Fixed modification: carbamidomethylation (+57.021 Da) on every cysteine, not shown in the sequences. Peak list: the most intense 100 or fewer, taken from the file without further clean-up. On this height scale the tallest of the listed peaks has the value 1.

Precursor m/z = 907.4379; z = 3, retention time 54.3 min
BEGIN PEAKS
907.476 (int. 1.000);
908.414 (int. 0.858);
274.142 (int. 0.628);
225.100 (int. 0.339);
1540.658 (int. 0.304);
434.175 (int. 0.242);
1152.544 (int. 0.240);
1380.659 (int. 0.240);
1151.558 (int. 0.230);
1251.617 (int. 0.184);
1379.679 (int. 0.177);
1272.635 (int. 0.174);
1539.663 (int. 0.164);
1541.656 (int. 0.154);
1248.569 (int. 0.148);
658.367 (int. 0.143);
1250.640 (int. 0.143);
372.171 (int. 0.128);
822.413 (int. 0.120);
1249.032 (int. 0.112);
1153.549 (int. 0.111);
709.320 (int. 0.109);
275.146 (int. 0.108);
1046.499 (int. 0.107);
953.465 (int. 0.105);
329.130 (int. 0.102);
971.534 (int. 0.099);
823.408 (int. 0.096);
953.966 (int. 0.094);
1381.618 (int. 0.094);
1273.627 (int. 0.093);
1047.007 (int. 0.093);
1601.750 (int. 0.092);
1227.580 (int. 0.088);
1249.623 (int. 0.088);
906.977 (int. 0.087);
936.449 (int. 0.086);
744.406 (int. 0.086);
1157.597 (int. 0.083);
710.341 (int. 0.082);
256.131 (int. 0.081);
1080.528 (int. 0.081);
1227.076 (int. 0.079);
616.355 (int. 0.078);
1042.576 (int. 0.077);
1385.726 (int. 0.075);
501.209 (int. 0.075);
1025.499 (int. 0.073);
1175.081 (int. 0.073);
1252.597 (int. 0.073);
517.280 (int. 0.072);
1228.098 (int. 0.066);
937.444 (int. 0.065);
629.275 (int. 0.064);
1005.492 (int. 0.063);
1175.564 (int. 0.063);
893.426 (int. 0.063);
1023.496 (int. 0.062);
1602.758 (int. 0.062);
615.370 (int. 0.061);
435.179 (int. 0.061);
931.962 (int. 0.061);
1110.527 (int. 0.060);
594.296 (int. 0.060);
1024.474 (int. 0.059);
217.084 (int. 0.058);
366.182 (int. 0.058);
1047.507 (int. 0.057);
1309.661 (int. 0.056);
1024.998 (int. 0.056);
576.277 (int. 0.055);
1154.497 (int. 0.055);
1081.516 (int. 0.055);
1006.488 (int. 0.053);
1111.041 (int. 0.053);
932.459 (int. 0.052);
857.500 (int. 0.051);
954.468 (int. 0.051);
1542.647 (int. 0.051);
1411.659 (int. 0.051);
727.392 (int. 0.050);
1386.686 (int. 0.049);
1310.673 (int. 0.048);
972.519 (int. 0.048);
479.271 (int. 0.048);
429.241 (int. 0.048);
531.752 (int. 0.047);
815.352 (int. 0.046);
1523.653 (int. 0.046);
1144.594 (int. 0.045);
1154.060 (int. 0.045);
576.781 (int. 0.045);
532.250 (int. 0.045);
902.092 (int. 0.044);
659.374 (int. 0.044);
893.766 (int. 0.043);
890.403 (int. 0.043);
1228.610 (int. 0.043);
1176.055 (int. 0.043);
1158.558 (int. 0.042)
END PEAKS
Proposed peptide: SHFEQWGTLTDCVVMRDPNTK[+43.0058]R - 35%
Measured neutral mass: 2719.292 Da
Marked peaks:
b2+	225.100
b3+	372.171
b4+	501.209
b5+	629.275
y5+	658.367
y5+ iso1	659.374
b6+	815.352
y16++	953.465
y16++ iso1	953.966
y16++ iso2	954.468
y17++	1046.499
y17++ iso1	1047.007
y17++ iso2	1047.507
y18++	1110.527
y19++	1175.081
y20++	1248.569

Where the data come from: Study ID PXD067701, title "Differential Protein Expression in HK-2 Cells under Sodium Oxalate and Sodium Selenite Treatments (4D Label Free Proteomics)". Source organism: Homo sapiens. Experimental condition: strain: HK-2; material: cells. For digestion, trypsin was used. The instrument in this experiment was Q Exactive; ions were fragmented by HCD.